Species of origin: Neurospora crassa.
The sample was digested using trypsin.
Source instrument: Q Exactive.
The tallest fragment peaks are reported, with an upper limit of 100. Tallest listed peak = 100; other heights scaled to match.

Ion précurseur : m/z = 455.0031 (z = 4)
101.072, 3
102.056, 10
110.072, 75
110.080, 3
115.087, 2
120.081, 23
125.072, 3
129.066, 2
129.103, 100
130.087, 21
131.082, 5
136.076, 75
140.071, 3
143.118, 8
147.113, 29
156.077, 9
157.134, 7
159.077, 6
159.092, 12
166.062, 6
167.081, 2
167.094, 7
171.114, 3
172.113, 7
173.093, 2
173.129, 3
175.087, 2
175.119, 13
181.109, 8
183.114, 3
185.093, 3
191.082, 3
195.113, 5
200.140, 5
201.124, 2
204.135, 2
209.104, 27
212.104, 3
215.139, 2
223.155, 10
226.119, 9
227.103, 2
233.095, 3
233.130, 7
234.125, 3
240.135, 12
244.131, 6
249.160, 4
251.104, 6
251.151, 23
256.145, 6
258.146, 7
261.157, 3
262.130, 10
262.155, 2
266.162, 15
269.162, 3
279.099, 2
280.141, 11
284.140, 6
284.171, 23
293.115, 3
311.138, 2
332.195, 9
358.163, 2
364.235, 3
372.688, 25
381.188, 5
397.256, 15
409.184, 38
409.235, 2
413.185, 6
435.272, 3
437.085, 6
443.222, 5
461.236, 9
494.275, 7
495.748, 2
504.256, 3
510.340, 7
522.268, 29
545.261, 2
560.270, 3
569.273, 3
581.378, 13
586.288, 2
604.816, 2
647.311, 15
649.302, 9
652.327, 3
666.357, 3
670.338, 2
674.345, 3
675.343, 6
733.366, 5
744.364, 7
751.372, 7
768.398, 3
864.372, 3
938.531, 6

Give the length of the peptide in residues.
The peptide is 17 residues long.

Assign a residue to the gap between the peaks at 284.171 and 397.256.
The separation is 113.085, consistent with leucine or isoleucine (L/I) at residue mass 113.084.

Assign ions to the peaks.
129.103 is y1-H2O, 110.072 is Imm-H, 409.184 is b4, 522.268 is b5, 147.113 is y1, 209.104 is b2, 284.171 is y2, 130.087 is y1-NH3, 397.256 is y3, 266.162 is y2-H2O, 581.378 is y5, 280.141 is b3, 262.130 is b3-H2O, 102.056 is Imm-E, 181.109 is a2, 751.372 is b8, 510.340 is y4, 494.275 is a5, 938.531 is y8, 381.188 is a4, 733.366 is b8-H2O, 435.272 is internal AILH, 560.270 is b11-H2O²⁺, 504.256 is b5-H2O, 364.235 is internal ILH, 358.163 is internal EEV

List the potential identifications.
HAAELASAKEEVAILHK
Reliability: 99%

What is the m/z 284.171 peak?
The ion at m/z 284.171 is y2, corresponding to the last 2 residues (HK), charge 1+.

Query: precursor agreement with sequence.
The calculated m/z comes out at 455.0034, for an error of -0.6 ppm.

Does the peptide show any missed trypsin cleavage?
No cut occurred after K9, so the count is 1.